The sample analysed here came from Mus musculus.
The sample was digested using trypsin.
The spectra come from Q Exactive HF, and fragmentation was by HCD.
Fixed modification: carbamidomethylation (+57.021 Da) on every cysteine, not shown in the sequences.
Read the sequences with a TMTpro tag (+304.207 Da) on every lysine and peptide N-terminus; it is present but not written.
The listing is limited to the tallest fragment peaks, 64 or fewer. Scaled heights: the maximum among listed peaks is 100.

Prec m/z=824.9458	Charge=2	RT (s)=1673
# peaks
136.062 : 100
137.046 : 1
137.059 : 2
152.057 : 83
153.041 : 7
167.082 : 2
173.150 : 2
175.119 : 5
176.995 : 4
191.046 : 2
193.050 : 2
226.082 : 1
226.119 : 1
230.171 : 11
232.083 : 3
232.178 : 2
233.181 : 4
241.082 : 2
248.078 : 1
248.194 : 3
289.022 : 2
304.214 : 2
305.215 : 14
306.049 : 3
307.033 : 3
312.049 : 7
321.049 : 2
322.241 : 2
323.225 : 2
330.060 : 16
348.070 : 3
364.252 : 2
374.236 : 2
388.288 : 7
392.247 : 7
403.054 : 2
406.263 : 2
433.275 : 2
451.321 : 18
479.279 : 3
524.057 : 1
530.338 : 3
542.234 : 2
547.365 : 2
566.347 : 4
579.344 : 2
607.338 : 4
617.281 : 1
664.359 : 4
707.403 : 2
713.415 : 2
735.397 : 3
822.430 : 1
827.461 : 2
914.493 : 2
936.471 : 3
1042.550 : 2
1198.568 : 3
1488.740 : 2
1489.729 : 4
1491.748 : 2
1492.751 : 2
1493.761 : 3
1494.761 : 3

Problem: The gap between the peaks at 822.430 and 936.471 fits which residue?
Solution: Between the peaks lies a gap of 114.041, matching asparagine (N), for which the residue mass is 114.043.

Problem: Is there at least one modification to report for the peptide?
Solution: Nope.

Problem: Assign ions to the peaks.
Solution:
- y1, 451.321
- y2, 566.347
- y3, 713.415
- y4, 827.461
- y5, 914.493
- y7, 1042.550
- b1, 392.247
- b2, 479.279
- b3, 607.338
- b4, 664.359
- b5, 735.397
- b6, 822.430
- b7, 936.471
- b9, 1198.568
- a1, 364.252
- a3, 579.344
- a5, 707.403
- intact tag, 305.215

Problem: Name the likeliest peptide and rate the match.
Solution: SSQGASNFDK
Match probability: 99%